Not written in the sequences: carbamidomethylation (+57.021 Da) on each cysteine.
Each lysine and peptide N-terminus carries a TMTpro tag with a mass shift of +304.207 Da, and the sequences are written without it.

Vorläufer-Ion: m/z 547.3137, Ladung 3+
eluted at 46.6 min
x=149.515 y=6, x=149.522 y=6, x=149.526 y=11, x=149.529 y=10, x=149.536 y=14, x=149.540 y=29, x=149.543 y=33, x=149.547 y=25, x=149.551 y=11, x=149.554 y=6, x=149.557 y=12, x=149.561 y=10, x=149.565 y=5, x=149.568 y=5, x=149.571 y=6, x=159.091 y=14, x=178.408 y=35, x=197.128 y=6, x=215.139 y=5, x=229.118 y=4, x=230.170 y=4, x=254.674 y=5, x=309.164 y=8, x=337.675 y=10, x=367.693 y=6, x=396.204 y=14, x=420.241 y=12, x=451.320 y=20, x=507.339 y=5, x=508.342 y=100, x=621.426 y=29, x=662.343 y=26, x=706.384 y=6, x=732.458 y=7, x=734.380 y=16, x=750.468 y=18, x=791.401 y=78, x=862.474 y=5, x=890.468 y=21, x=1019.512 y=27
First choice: DQWGVELGK (near certain)
Mods: only the fixed ones | Molecular formula: C62[13C]14H120N14[15N]4O21 | Mass error: -2.1 ppm | Share of listed intensity explained: 54% | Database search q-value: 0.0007 | Precursor neutral mass: 1638.919 Da | Residues whose order the peaks leave open: Q2-W3
Assignments: imm(W) (159.091) | int VE (229.118) | y(2)^2 (254.674) | b(1) (420.241) | y(1) (451.320) | y(2) (508.342) | y(3) (621.426) | a(3) (706.384) | y(4)-H2O (732.458) | b(3) (734.380) | y(4) (750.468) | b(4) (791.401) | a(5) (862.474) | b(5) (890.468) | b(6) (1019.512)

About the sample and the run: The material is from Homo sapiens. Sample conditions: strain: HCT116; material: cell lysate; extract: soluble fraction after 48-58 °C heat gradient; multiplexed treatments: water control, O-acetyl-ADP-ribose, ADP-ribose, nicotinamide, NAD, AMP (1 mM each). Proteins were subjected to digestion with trypsin. Run on Orbitrap Fusion Lumos, fragmented with HCD.